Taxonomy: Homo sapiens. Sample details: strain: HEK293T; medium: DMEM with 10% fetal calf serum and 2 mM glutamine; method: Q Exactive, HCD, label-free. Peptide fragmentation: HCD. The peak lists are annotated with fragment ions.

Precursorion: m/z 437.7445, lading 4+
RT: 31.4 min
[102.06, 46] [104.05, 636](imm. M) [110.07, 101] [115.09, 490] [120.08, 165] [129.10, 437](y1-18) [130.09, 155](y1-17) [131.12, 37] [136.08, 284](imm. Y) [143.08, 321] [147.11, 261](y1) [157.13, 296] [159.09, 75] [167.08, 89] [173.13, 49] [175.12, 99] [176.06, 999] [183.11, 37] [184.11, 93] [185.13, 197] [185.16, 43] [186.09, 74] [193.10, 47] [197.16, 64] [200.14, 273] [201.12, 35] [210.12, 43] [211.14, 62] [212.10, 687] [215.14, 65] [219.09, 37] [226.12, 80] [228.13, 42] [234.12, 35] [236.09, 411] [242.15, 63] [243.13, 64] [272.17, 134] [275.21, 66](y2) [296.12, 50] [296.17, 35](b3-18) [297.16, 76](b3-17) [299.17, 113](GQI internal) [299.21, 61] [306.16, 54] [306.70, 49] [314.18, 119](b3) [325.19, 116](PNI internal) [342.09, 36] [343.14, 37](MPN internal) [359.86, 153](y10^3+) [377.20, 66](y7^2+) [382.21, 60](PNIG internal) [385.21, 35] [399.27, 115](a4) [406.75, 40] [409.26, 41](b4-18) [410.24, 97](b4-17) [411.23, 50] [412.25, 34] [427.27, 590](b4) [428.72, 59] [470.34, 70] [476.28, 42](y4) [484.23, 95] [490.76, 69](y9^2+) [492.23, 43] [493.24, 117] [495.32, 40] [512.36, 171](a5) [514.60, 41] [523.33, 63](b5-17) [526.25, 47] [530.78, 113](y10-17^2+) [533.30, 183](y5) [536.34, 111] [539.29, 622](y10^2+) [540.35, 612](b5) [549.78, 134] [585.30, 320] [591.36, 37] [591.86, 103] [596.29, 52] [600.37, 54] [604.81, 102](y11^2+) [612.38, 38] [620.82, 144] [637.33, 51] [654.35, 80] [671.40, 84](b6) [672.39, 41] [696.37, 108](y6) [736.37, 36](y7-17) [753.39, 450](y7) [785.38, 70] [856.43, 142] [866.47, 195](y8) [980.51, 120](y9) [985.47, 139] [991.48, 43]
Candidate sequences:
1. KGQILMPNIGYGSNKK: confident
Molecular formula: C77H130N22O22S
Theoretical neutral mass: 1746.9451 Da
Precursor error: +2.2 ppm
Bonds covered: 12 of 15
From protein: Large ribosomal subunit protein eL32 (RPL32, P62910)
Location: 50-65
Taxon: Homo sapiens
Precursor neutral mass: 1746.949 Da
Order not fixed by the main ion series: K1-Q3, S13-N14